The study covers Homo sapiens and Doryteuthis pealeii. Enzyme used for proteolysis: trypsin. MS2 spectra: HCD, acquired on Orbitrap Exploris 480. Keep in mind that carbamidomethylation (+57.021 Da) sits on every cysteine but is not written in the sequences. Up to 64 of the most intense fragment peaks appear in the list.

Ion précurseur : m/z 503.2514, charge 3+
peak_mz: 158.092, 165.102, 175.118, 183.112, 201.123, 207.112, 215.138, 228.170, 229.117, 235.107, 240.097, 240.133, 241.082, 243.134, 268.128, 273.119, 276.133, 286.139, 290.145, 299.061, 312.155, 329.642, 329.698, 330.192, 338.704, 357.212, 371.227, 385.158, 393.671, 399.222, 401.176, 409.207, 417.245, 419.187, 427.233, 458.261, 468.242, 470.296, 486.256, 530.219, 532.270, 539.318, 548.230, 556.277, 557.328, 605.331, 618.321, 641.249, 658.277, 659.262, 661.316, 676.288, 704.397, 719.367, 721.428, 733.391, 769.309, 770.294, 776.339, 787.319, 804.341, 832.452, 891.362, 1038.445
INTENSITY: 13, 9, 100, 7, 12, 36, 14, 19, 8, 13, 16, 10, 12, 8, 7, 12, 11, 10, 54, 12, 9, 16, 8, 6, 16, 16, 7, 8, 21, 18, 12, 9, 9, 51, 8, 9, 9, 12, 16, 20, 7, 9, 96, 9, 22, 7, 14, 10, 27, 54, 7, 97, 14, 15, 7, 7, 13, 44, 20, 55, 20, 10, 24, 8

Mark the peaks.
y1+ 175.118, y5+ 676.288, y4+ 548.230, y6-NH3+ 787.319, y2+ 290.145, y5-NH3+ 659.262, y3+ 419.187, internal-SF-CO 207.112, y5-H2O+ 658.277, b5+ 557.328, y6-H2O++ 393.671, y6+ 804.341, y4-H2O+ 530.219, b2+ 228.170, y5-H2O++ 329.642, b3+ 357.212, b6+ 704.397, internal-EL-CO 215.138, y1-NH3+ 158.092, internal-SF 235.107, b4+ 470.296, y2-NH3+ 273.119, y3-H2O+ 401.176, internal-LS 201.123, internal-FQ 276.133, b7+ 832.452, internal-KELS 458.261, b5-H2O+ 539.318, internal-EL 243.134, y8+ 1038.445, internal-LS-H2O 183.112, internal-KEL 371.227

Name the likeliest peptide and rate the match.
{"VKELSFQQEEDR": "99%"}

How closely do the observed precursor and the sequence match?
Calculated m/z 503.2511 implies an error of +0.6 ppm.

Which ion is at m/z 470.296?
The peak at m/z 470.296 comes from b4+, that is, the first 4 residues (VKEL), charge 1+.

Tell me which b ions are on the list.
b2, b3, b4, b5, b6 and b7.